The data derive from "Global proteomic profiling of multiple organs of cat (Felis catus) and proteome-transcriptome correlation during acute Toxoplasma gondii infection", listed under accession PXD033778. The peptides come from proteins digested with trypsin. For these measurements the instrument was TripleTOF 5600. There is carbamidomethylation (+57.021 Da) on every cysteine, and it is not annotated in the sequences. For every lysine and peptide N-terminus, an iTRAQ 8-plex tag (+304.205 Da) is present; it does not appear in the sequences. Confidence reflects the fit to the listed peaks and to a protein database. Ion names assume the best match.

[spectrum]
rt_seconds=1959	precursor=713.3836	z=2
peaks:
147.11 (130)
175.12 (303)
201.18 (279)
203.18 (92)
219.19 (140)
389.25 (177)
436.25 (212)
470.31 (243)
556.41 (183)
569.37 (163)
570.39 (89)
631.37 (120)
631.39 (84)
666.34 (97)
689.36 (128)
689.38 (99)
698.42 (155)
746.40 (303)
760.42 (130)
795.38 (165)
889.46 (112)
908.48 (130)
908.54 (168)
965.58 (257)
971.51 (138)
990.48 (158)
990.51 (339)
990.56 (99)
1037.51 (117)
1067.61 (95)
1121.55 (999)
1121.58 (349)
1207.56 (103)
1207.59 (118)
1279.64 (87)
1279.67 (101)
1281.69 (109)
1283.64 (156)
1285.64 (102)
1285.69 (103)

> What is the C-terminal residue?
R (arginine).

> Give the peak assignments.
mz,ion
175.12,y1 +R
389.25,y3 +TL
631.37,y5 +LE
760.42,y6 +E
889.46,y7 +E
990.51,y8 +T
436.25,b1 +M
666.34,b3 +TE
795.38,b4 +E
908.48,b5 +L
1037.51,b6 +E

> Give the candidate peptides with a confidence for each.
MTEELETLR 0.99

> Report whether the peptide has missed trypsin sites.
The peptide contains none.

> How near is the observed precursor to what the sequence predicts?
Compared with the calculated m/z (713.3817), the error amounts to +2.7 ppm.

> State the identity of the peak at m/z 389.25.
The ion y3 accounts for m/z 389.25: the last 3 residues (TLR), charge 1+.